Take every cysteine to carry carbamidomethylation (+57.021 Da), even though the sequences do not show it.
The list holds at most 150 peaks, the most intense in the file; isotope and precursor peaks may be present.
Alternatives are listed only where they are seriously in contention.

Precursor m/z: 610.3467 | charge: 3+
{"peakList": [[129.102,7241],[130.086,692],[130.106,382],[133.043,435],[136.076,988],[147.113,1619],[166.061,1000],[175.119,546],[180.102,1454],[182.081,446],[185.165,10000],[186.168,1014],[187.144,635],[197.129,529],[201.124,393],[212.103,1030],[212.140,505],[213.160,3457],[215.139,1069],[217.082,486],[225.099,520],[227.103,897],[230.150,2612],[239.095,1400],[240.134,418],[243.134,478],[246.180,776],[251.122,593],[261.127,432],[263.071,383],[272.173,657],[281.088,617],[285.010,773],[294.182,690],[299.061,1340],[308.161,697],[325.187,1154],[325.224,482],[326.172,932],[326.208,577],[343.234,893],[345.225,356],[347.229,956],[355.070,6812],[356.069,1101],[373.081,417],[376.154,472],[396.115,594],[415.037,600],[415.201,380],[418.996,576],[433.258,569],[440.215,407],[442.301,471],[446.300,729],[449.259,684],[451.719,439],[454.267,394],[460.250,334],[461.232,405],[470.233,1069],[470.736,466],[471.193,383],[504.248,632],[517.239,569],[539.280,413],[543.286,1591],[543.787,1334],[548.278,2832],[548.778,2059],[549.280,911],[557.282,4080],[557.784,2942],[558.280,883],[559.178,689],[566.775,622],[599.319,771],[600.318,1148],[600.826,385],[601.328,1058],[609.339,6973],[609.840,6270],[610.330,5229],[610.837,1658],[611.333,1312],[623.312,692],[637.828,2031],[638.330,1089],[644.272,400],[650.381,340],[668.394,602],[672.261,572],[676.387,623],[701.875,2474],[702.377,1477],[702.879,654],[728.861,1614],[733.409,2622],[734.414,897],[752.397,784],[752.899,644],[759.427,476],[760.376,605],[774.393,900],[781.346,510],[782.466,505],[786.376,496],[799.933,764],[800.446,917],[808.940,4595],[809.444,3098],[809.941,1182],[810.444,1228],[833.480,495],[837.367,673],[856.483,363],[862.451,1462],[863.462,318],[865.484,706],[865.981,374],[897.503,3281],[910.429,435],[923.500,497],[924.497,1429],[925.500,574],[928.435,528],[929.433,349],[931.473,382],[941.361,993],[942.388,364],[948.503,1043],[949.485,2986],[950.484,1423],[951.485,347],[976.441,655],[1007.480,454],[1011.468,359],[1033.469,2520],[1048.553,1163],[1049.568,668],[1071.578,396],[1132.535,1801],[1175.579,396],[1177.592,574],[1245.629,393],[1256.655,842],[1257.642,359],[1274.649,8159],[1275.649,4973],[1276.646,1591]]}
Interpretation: VILTKPEVSEGTEVTVK, probability 99%
Mods: none
Chemical formula: C81H141N19O28
Theoretical neutral mass: 1828.0193 Da
Cleavages seen: 15 of 16
From protein: Intercellular adhesion molecule 1 (ICAM1, P05362)
Taxon: Homo sapiens
Precursor neutral mass: 1828.018 Da
Order not fixed by the main ion series: T12-E13
Fragment ions: a2 (185.165), y12 (1274.649), y1-H2O (129.102), y12 isotope (1275.649), y15++ (808.940), b2 (213.160), y15++ isotope (809.444), y9 (949.485), y7 (733.409), y13++ (701.875), y12++ (637.828), y1 (147.113), y12 2nd isotope (1276.646), y13++ isotope (702.377), y8 (862.451), y9 isotope (950.484), y15++ 3rd isotope (810.444), y15++ 2nd isotope (809.941), y10 (1048.553), y12++ isotope (638.330), y4-NH3++ (215.139), a2 isotope (186.168), y3 (347.229), int. PEV (326.172), y7 isotope (734.414), int. LTK (343.234), y14++ (752.397), y2 (246.180), y15-H2O++ (799.933), y4 (446.300), y16++ (865.484), int. PEV-H2O (308.161), y1-NH3 (130.086), y13++ 2nd isotope (702.879), y14++ isotope (752.899), y6 (676.387), y11 (1177.592), int. LTK-H2O (325.224), int. KPEV (454.267), y1-H2O isotope (130.106), y9-H2O (931.473), y16++ isotope (865.981), y16-H2O++ (856.483), y9 2nd isotope (951.485)

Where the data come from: Material from Homo sapiens was analysed. Sample details: run type: fraction series; strain: Hep3B; material: cells; health: hepatocellular carcinoma; method: Q Exactive, data-dependent LC-MS/MS; fraction: fraction 3. The method of fragmentation was HCD.